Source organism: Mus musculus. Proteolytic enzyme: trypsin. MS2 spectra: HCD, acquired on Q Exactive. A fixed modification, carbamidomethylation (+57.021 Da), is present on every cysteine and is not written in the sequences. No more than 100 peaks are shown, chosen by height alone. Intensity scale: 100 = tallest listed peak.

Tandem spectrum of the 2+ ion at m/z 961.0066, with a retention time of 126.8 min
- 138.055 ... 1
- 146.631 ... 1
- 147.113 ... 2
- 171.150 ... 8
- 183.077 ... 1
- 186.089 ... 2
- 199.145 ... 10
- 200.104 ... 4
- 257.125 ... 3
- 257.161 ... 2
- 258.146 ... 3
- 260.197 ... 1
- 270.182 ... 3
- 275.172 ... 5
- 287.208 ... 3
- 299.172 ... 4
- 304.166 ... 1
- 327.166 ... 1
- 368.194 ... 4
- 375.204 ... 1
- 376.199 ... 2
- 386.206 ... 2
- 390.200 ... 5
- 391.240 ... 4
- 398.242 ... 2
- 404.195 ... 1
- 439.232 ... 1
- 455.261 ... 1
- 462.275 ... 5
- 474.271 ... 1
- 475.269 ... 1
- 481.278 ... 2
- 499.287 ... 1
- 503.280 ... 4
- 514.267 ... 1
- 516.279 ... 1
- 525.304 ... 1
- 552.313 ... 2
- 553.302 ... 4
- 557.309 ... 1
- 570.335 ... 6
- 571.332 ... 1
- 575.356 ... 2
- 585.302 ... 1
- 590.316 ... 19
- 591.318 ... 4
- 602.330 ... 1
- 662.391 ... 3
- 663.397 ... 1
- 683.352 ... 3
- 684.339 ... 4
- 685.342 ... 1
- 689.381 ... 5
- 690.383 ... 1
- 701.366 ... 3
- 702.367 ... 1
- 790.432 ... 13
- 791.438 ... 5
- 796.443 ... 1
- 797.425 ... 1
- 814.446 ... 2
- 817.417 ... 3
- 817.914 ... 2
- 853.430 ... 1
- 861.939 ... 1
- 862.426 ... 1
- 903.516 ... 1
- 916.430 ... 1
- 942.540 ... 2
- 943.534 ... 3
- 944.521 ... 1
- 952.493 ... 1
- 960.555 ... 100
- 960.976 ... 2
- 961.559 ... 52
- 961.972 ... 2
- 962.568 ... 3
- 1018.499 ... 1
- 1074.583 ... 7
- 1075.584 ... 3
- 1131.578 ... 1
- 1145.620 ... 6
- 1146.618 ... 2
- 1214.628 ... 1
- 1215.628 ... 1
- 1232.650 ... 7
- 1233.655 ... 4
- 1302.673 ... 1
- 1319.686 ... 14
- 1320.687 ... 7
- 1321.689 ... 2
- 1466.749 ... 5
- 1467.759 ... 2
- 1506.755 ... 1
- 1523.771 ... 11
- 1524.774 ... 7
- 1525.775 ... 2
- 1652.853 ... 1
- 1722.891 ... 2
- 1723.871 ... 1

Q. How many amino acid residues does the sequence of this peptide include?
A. 19 residues in total.

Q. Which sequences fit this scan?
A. VVAQGFSSANGITVSLDQK (confident, 99%)

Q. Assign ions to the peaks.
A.
590.316 → y5
1319.686 → y13
790.432 → y7
1523.771 → y15
199.145 → b2
171.150 → a2
1524.774 → y15 13C
1320.687 → y13 13C
1074.583 → y10
1145.620 → y11
689.381 → y6
390.200 → y3
1466.749 → y14
275.172 → y2
791.438 → y7 13C
200.104 → int AQ
503.280 → y4
591.318 → y5 13C
299.172 → int VAQ
258.146 → y2-NH3
257.125 → int AQG
270.182 → b3
1075.584 → y10 13C
817.417 → y16-H2O++
1722.891 → y17
1321.689 → y13 13C2
1467.759 → y14 13C
1146.618 → y11 13C
1525.775 → y15 13C2
386.206 → int NGIT
186.089 → int QG
257.161 → y2-H2O
942.540 → y9-H2O
398.242 → b4
147.113 → y1
817.914 → y16-H2O++ 13C
602.330 → b6
455.261 → b5
853.430 → y17-NH3++
861.939 → y17++
1131.578 → b12
1215.628 → y12-NH3
1302.673 → y13-NH3
1018.499 → b11
952.493 → precursor-NH3++
404.195 → int AQGF
903.516 → y8
585.302 → b6-NH3
1214.628 → b13-H2O
690.383 → y6 13C
1506.755 → y15-NH3

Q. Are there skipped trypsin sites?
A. It has none.

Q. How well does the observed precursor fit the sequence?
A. Compared with the calculated m/z (961.0049), the error amounts to +1.8 ppm.

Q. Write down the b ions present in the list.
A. b2, b3, b4, b5, b6, b11 and b12.

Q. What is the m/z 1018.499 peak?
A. m/z 1018.499 is due to b11, that is, the first 11 residues (VVAQGFSSANG), charge 1+.